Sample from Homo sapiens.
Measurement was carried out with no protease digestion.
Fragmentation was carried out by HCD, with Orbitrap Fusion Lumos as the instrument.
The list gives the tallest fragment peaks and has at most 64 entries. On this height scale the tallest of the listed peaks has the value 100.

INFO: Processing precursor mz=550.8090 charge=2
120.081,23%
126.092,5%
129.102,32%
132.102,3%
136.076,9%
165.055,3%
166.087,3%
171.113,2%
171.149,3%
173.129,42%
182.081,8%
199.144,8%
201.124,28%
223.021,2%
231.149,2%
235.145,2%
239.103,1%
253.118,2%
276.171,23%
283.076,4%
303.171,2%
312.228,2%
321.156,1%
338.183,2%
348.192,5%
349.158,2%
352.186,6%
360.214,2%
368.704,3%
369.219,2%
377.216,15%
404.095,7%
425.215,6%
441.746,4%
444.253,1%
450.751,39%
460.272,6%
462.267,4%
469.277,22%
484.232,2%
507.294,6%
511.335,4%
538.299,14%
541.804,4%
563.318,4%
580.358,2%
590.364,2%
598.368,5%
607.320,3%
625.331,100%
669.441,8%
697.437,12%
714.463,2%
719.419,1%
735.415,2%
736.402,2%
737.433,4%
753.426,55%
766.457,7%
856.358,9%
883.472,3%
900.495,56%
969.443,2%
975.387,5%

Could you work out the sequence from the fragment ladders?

The precursor has m/z 550.8090 and charge 2+, which gives a neutral mass of 1099.603 Da.

y series, C-terminal end first, starting from the mass of water plus a proton (19.018):
y1 182.081: +163.063 = Y
y2 338.183: +156.102 = R
y3 425.215: +87.032 = S
y4 538.299: +113.084 = L/I
y5 625.331: +87.032 = S
y6 753.426: +128.095 = K
y7 900.495: +147.069 = F
Subtracting the last y ion from MH+: 200.12 = a gap that may be L/I + S, or T + V (this step gives no order)

Take a proton (1.007) as the start and read the b series from the N-terminus:
b2 201.124: +200.117 = a gap that may be L/I + S, or T + V (this step gives no order)
b3 348.192: +147.068 = F
b5 563.318: +215.126 = a gap that may be K + S (this step gives no order)

Partial sequence: [gap 200.117]FKSLSRY. L is written for L/I.

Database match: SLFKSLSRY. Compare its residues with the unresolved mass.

The gap of 200.117 is SL, calculated 200.116.
Its calculated mass is 1099.603 Da, and the precursor gives 1099.603.

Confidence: confident
Matched peaks: {"182.081": "y_1", "338.183": "y_2", "425.215": "y_3", "538.299": "y_4", "625.331": "y_5", "753.426": "y_6", "377.216": "y_6 2+", "900.495": "y_7", "450.751": "y_7 2+", "507.294": "y_8 2+", "201.124": "b_2", "348.192": "b_3", "563.318": "b_5", "460.272": "b_8 2+", "321.156": "y_2-NH3", "607.320": "y_5-H2O", "735.415": "y_6-H2O", "736.402": "y_6-NH3", "368.704": "y_6-NH3 2+", "883.472": "y_7-NH3", "441.746": "y_7-H2O 2+", "173.129": "a_2", "541.804": "parent-H2O 2+", "276.171": "internal FK", "120.081": "imm. F", "136.076": "imm. Y"}